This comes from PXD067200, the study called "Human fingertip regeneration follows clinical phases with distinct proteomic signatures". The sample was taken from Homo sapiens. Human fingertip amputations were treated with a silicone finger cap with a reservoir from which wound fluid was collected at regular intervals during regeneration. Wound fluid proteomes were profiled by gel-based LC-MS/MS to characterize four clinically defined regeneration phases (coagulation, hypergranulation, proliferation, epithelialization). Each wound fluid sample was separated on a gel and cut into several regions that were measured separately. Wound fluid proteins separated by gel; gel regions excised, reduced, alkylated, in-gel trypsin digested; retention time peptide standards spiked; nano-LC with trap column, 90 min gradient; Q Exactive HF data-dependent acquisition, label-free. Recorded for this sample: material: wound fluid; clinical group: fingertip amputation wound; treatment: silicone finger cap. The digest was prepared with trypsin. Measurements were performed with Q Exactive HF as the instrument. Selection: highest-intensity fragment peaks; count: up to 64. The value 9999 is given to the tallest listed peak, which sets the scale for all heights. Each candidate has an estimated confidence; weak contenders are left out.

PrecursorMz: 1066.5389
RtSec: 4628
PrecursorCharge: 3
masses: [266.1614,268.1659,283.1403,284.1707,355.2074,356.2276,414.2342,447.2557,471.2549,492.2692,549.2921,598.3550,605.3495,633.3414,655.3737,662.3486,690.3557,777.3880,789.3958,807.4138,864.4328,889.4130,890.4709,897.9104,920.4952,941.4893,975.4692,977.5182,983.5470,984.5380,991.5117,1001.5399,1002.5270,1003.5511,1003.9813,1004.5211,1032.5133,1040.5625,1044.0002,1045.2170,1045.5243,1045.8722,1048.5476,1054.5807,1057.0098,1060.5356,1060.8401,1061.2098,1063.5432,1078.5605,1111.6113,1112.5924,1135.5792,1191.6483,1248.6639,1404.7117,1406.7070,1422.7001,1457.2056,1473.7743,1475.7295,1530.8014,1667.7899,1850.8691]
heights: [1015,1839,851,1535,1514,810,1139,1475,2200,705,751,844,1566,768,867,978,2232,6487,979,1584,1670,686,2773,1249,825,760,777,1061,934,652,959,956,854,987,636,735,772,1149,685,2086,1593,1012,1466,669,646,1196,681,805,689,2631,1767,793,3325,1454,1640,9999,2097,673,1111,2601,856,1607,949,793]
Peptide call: K[Carbamidomethyl]VADALTNAVAHVDDM[Oxidation]PNALSALSDLHAHK - possible, 55%; else [Carbamidomethyl]-KVADALTNAVAHVDDM[Oxidation]PNALSALSDLHAHK - unlikely, 15%
Measured neutral mass: 3196.595 Da
Assigned peaks under the best match: 266.16 is y2-H2O+, 268.17 is b2-NH3+, 283.14 is int(PNA), 284.17 is y2+, 355.21 is y3+, 356.23 is b3+, 471.25 is b4+, 492.27 is y4+, 605.35 is y5+, 655.37 is b6+, 789.40 is b15++, 807.41 is y7+, 920.50 is y8+, 975.47 is y18++, 1003.98 is b19++, 1040.56 is b10+, 1044.00 is y19++, 1078.56 is y10+, 1111.61 is b11+, 1191.65 is y11+, 1248.66 is b12+, 1457.21 is y28++, 1473.77 is y14+, 1850.87 is y17+